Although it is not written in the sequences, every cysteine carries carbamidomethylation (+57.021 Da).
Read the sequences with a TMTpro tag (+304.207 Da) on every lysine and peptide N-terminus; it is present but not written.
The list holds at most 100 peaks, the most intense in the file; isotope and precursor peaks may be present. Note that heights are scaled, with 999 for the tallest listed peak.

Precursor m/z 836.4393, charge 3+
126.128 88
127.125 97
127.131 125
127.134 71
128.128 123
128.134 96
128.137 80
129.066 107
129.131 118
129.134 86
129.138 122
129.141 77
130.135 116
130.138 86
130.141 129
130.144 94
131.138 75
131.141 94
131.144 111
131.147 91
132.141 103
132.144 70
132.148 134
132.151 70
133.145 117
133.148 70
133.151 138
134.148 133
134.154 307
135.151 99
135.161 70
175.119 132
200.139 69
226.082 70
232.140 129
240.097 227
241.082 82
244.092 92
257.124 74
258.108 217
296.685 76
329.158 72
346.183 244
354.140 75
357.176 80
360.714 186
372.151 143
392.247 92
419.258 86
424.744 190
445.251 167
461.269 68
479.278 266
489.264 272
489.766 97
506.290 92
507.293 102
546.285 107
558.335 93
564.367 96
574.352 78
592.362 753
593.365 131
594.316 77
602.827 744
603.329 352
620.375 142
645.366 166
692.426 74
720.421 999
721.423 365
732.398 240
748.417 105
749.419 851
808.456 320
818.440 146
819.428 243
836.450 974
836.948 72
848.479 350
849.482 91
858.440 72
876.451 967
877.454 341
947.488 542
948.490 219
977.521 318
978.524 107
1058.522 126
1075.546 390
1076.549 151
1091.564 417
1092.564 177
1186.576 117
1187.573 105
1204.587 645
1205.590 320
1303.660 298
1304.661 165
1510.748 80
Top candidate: SSLQQENLVEQAGSSSLVNGR
Estimated confidence: 99%
Other candidates: none
Molecular formula: C97[13C]7H176N30[15N]2O39
Error: +0.5 ppm
Order taken from the database: none
Peaks accounted for: {"126.128": "reporter ion", "127.125": "reporter ion", "127.131": "reporter ion", "127.134": "reporter ion", "128.128": "reporter ion", "128.134": "reporter ion", "128.137": "reporter ion", "129.066": "internal-AG", "129.131": "reporter ion", "129.134": "reporter ion", "129.138": "reporter ion", "129.141": "reporter ion", "130.135": "reporter ion", "130.138": "reporter ion", "130.141": "reporter ion", "130.144": "reporter ion", "131.138": "reporter ion", "131.141": "reporter ion", "131.144": "reporter ion", "131.147": "reporter ion", "132.141": "reporter ion", "132.144": "reporter ion", "132.148": "reporter ion", "132.151": "reporter ion", "133.145": "reporter ion", "133.148": "reporter ion", "133.151": "reporter ion", "134.148": "reporter ion", "134.154": "reporter ion", "135.151": "reporter ion", "135.161": "reporter ion", "175.119": "y1", "226.082": "internal-EN-H2O", "232.140": "y2", "240.097": "internal-QE-H2O", "244.092": "internal-EN", "257.124": "internal-QQ", "258.108": "internal-QE", "329.158": "y3-NH3", "346.183": "y3", "354.140": "internal-QEN-H2O", "357.176": "internal-ENL", "372.151": "internal-QEN", "392.247": "b1", "445.251": "y4", "461.269": "b2-H2O", "479.278": "b2", "558.335": "y5", "564.367": "a3", "574.352": "b3-H2O", "592.362": "b3", "593.365": "b3 isotope", "645.366": "y6", "692.426": "a4", "720.421": "b4", "721.423": "b4 isotope", "732.398": "y7", "819.428": "y8", "848.479": "b5", "849.482": "b5 isotope", "858.440": "y9-H2O", "876.451": "y9", "877.454": "y9 isotope", "947.488": "y10", "948.490": "y10 isotope", "977.521": "b6", "978.524": "b6 isotope", "1075.546": "y11", "1076.549": "y11 isotope", "1091.564": "b7", "1092.564": "b7 isotope", "1186.576": "y12-H2O", "1187.573": "y12-H2O isotope", "1204.587": "y12", "1205.590": "y12 isotope", "1303.660": "y13", "1304.661": "y13 isotope"}

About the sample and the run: Source organism: Homo sapiens. Experimental condition: material: cells. Digestion protease: trypsin. Precursor fragmentation: HCD.